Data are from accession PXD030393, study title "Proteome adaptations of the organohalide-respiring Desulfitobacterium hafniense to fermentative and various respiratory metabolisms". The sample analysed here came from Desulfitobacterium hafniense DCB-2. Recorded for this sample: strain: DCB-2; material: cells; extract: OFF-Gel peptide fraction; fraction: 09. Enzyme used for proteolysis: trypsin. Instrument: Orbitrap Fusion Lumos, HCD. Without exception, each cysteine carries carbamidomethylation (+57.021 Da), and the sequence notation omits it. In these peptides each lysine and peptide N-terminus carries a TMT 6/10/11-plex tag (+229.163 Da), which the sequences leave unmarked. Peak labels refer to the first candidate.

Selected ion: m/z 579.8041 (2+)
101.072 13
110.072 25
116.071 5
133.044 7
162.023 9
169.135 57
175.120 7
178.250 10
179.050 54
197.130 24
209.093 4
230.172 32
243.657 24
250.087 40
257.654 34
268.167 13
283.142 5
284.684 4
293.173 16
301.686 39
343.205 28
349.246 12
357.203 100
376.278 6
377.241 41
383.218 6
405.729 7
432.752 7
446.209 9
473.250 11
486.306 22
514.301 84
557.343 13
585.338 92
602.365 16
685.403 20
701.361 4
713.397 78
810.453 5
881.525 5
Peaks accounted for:
mz,ion
101.07,Imm-Q
110.07,Imm-H
133.04,Imm-C(cam)
169.14,int. PV-28
179.05,y1
197.13,int. PV
230.17,intact tag
250.09,y2
268.17,int. PVA
349.25,a1
357.20,b4(2+)
377.24,b1
405.73,b5(2+)
446.21,y4
486.31,a2
514.30,b2
557.34,a3
585.34,b3
685.40,a4
713.40,b4
810.45,b5
Possible sequences:
1. FHAQPVAC (confidence 0.99)
Modified residues: only the fixed ones | Molecular formula: C49[13C]4H80N13[15N]O13S | Theoretical neutral mass: 1157.5855 Da | Error: +7.1 ppm | Intensity explained: 76% | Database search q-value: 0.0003 | Organism: Desulfitobacterium hafniense | Measured neutral mass: 1157.594 Da